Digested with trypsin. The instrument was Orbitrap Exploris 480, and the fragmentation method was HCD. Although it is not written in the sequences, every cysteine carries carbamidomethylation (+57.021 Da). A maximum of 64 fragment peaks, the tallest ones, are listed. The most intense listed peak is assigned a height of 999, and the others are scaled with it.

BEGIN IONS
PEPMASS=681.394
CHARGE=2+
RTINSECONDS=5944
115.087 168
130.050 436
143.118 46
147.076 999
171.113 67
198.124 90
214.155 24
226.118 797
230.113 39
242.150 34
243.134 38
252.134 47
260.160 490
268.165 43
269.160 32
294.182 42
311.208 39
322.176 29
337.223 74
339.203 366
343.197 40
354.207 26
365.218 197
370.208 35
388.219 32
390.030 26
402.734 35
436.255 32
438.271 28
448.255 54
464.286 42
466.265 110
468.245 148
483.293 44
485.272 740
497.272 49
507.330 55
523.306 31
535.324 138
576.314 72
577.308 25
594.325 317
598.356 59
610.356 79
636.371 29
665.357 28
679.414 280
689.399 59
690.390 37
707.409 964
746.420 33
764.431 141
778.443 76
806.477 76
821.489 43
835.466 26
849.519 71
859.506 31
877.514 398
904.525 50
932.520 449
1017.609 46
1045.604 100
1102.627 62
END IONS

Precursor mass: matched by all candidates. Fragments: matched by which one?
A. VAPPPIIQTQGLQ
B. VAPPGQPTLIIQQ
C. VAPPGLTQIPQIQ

C: VAPPGLTQIPQIQ.

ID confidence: almost certain, 99%
Assigned peaks: 147.076 y1, 226.118 PQ internal, 485.272 y4, 260.160 y2, 130.050 y1-NH3, 877.514 b9, 339.203 QIP internal, 594.325 PPGLTQ internal, 365.218 b4, 468.245 y4-NH3, 764.431 b8, 535.324 b6, 466.265 PPGLT internal, 198.124 PQ-CO internal, 610.356 PGLTQI internal, 337.223 a4, 849.519 a9, 171.113 b2, 1102.627 b11, 598.356 y5, 507.330 a6, 497.272 PGLTQ internal, 252.134 PPG internal, 143.118 a2, 268.165 b3, 343.197 LTQ internal, 230.113 TQ internal, 243.134 y2-NH3, 370.208 y3-H2O, 242.150 y2-H2O, 746.420 b8-H2O, 388.219 y3, 859.506 b9-H2O, 636.371 b7